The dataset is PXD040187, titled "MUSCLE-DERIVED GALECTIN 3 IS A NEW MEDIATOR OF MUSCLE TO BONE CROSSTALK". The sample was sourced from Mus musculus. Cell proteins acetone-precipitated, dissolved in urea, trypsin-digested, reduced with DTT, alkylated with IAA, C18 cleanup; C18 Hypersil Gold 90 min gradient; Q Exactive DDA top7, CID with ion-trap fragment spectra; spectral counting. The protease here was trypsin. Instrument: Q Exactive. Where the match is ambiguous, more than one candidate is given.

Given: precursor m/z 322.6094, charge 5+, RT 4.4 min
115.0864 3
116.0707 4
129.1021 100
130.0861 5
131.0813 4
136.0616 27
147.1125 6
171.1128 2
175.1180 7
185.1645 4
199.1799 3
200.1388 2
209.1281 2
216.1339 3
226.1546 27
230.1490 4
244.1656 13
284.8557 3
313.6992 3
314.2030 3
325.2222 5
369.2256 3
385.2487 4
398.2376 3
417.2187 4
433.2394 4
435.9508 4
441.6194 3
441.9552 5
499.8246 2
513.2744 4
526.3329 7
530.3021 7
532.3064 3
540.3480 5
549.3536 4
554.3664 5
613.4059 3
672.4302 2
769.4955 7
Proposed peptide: ASKPKVTKPKTAKPK [0.99]
Molecular formula: C73H133N21O19; Theoretical neutral mass: 1608.0087 Da; Share of listed intensity explained: 67%; Backbone bonds with an ion: 8 of 14; Residues whose order the peaks leave open: A1-K3, T7-K8, K10-K13
Ions assigned: 147.1125: y1 | 244.1656: y2 | 672.4302: y6 | 769.4955: y7 | 385.2487: y7²⁺ | 499.8246: y9²⁺ | 549.3536: y10²⁺ | 613.4059: y11²⁺ | 441.6194: y12³⁺ | 129.1021: y1-H2O | 130.0861: y1-NH3 | 226.1546: y2-H2O | 526.3329: y5-H2O | 540.3480: y10-H2O²⁺ | 131.0813: a2 | 325.2222: internal PKV | 398.2376: internal PKTA | 554.3664: internal PKVTK